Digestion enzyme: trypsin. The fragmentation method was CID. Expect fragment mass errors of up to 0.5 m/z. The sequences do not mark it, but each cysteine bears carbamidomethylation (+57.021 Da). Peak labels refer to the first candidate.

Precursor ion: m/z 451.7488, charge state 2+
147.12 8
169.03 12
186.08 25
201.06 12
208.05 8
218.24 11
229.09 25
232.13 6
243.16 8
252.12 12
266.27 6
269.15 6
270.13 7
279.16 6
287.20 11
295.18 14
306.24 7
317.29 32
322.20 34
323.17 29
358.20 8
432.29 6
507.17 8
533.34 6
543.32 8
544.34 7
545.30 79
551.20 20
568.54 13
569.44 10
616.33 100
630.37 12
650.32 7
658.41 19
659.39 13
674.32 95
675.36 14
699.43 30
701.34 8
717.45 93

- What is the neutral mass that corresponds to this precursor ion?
  901.483 Da, calculated as (m/z − 1.00728) × 2.

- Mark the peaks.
  147.12 [y1]; 169.03 [b2-17]; 186.08 [b2]; 201.06 [y2-17]; 218.24 [y2]; 269.15 [b3-18]; 270.13 [b3-17]; 287.20 [b3]; 317.29 [y3]; 358.20 [b4]; 432.29 [y4]; 545.30 [y5]; 616.33 [y6]; 699.43 [y7-18]; 717.45 [y7]

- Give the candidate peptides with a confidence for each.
  GQTALDVAK (almost certain, 99%)

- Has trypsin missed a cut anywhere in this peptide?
  None.

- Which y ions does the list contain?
  y1, y2, y3, y4, y5, y6 and y7.